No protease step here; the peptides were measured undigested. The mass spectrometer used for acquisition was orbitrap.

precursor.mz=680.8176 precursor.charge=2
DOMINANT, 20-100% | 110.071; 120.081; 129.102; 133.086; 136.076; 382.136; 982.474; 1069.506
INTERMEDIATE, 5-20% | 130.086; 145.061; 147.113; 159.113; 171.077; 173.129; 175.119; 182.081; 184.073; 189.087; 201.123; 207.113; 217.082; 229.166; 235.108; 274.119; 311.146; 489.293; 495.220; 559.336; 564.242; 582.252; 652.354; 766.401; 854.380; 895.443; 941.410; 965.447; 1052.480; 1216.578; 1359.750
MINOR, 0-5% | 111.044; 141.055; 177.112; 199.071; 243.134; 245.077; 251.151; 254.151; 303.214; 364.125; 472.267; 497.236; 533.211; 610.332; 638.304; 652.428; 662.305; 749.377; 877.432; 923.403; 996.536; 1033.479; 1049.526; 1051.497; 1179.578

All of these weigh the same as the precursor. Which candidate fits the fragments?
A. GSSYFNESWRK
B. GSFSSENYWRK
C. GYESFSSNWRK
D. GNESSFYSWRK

Choose B, GSFSSENYWRK. Looking at matched b and y ions, we get 5 for A, 10 for B, 3 for C and 3 for D.

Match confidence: 99%
Assignments: 120.08 [imm F], 129.10 [y1-H2O], 130.09 [y1-NH3], 136.08 [imm Y], 145.06 [b2], 147.11 [y1], 189.09 [int SE-CO], 199.07 [int SE-H2O], 207.11 [int SF-CO], 217.08 [int SE], 235.11 [int SF], 274.12 [b3-H2O], 303.21 [y2], 472.27 [y3-NH3], 489.29 [y3], 652.35 [y4], 749.38 [y5-NH3], 766.40 [y5], 877.43 [y6-H2O], 895.44 [y6], 965.45 [y7-NH3], 982.47 [y7], 1051.50 [y8-H2O], 1052.48 [y8-NH3], 1069.51 [y8], 1216.58 [y9]